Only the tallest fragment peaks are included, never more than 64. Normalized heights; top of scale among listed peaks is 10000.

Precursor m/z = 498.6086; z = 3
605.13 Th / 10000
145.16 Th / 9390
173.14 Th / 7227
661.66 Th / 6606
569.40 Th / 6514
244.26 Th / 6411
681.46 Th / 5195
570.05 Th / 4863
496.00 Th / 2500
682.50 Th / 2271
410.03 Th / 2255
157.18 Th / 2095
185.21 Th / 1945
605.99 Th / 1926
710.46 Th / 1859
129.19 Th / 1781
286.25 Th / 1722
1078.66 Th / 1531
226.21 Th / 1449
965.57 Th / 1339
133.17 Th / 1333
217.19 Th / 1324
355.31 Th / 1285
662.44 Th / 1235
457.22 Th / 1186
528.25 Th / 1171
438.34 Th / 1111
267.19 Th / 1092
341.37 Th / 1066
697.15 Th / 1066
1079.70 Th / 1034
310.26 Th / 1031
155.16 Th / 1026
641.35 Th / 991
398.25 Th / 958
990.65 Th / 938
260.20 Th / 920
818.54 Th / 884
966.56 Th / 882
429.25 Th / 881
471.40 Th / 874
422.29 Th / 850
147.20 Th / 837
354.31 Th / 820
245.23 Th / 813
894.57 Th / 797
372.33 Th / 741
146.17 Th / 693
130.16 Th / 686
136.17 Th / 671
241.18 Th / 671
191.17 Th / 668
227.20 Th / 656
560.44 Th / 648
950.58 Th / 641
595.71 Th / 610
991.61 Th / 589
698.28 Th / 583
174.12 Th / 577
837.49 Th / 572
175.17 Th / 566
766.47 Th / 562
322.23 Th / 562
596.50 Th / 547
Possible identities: {"TALAFGDHPIVQPK": "firm, 99%"}
Mods: none
Elemental formula: C69H108N18O19
Monoisotopic mass: 1492.8038 Da
Bonds covered: 11 of 13
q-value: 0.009
Protein's organism: Homo sapiens
Observed mass: 1492.804 Da
Order not fixed by the main ion series: G6-D7, P9-I10
Fragment assignments: [(129.19, "y1-H2O"), (145.16, "a2"), (147.20, "y1"), (155.16, "b2-H2O"), (173.14, "b2"), (226.21, "y2-H2O"), (244.26, "y2"), (286.25, "b3"), (341.37, "y6²⁺"), (354.31, "y3-H2O"), (355.31, "y3-NH3"), (372.33, "y3"), (410.03, "y7²⁺"), (471.40, "y4"), (496.00, "y9²⁺"), (560.44, "y10-H2O²⁺"), (569.40, "y10²⁺"), (605.13, "y11²⁺"), (661.66, "y12²⁺"), (681.46, "y6"), (682.50, "y6 13C"), (697.15, "y13²⁺"), (818.54, "y7"), (990.65, "y9"), (991.61, "y9 13C")]

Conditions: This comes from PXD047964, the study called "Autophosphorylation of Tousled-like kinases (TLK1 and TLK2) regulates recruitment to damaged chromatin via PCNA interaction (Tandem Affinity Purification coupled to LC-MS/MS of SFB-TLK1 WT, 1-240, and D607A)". Material from Homo sapiens was analysed. Conditions of this sample: strain: HEK293T; material: cells; treatment: tandem affinity purification with SFB-TLK1 bait; extract: streptavidin and S-protein affinity purified complexes. enzyme=trypsin. Run on Orbitrap Fusion Lumos. Fragments were measured at unit resolution, so match them within 0.5 m/z.